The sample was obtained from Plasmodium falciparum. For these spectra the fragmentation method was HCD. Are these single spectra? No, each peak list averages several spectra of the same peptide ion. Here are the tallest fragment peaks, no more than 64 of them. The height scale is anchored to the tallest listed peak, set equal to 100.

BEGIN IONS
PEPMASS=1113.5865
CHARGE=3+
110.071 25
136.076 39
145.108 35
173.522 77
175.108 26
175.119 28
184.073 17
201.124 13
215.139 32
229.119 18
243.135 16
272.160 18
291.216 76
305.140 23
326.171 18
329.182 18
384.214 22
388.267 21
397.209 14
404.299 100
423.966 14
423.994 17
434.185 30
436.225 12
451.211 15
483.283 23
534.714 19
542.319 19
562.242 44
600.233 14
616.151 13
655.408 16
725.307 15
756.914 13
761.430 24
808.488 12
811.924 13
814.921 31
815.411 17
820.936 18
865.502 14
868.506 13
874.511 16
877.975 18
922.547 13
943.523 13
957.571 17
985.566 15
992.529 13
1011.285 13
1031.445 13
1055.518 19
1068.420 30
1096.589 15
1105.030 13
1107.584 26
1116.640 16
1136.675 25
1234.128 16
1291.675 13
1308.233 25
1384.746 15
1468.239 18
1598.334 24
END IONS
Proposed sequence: [iTRAQ4plex]-C[Carbamidomethyl]EQYNNDMLLALNNK[iTRAQ4plex]IELLQNDLK[iTRAQ4plex]
Probability correct: 99%
Could also be: none found
Chemical formula: C136[13C]9H240N37[15N]3O45S2
Theoretical neutral mass: 3337.7376 Da
Residues the ladder does not order: N5-D7, M8-L10, A11-L12, N14-K15, E17-L18, Q20-D22
Ion assignments: 136.076 Imm-Y; 145.108 tag ion; 291.216 y1; 305.140 b1; 404.299 y2; 434.185 b2; 562.242 b3; 725.307 b4; 761.430 y5; 808.488 y11++; 865.502 y12++; 874.511 y6; 957.571 y14++; 1055.518 b15++; 1068.420 b7; 1107.584 p-H2O+++; 1116.640 y8; 1468.239 b22++